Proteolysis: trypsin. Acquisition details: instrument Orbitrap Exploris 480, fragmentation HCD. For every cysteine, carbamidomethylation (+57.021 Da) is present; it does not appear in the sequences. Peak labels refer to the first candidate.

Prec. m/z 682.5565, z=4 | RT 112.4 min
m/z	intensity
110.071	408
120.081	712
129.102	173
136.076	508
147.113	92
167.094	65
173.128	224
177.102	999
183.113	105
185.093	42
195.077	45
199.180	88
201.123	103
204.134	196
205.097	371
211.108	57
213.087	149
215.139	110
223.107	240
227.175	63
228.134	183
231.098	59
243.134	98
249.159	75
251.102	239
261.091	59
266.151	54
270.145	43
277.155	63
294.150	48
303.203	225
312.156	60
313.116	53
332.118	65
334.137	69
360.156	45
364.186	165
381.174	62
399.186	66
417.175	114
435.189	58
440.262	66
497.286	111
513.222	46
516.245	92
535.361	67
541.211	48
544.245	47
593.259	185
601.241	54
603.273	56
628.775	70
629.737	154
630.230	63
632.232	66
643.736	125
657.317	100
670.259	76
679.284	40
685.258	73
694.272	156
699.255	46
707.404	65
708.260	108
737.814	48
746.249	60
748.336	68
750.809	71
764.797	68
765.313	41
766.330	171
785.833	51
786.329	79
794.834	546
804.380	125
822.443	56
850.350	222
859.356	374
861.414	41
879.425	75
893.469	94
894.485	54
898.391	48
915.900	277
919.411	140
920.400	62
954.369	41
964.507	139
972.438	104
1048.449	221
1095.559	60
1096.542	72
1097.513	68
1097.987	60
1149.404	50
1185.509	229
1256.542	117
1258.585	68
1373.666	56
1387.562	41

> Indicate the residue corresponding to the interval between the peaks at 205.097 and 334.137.
Peak-to-peak difference 129.040; matches glutamate (E), residue mass 129.043.

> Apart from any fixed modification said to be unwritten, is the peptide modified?
No reportable modification.

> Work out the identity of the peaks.
a2+ at 177.102, immonium F at 120.081, y15++ at 794.834, immonium Y at 136.076, immonium H at 110.071, y16++ at 859.356, b2+ at 205.097, y17++ at 915.900, internal-SY-CO at 223.107, internal-SY at 251.102, y10+ at 1185.509, y3+ at 303.203, internal-TV-CO at 173.128, y16-H2O++ at 850.350, y9+ at 1048.449, y2+ at 204.134, y10++ at 593.259, y1-H2O+ at 129.102, y14++ at 766.330, internal-SYL at 364.186, internal-ET-H2O at 213.087, y8+ at 919.411, y7+ at 804.380, y11+ at 1256.542, b4-H2O+ at 417.175, y5+ at 497.286, internal-LE-CO at 215.139, internal-TV-H2O at 183.113, y18++ at 972.438, internal-TV at 201.123, y6+ at 657.317, internal-LE at 243.134, b5-H2O+ at 516.245, y1+ at 147.113, internal-LL-CO at 199.180, y15-NH3++ at 786.329, b8-H2O+ at 879.425, internal-YL-CO at 249.159, y11++ at 628.775, b3+ at 334.137, y4+ at 440.262, internal-LL at 227.175, internal-YL at 277.155, internal-ET at 231.098, b4+ at 435.189, b6-H2O+ at 603.273, y15-H2O++ at 785.833, y13++ at 737.814

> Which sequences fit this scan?
- GFETVSYLLEGGSMAHEDFCGHVGK (0.99)
Probably co-isolated: LNMEAINYMAADGDFKIK/3 at m/z 682.00, with b2+ at 228.134, y4+ at 535.361, y6+ at 707.404, y8+ at 893.469, y9+ at 964.507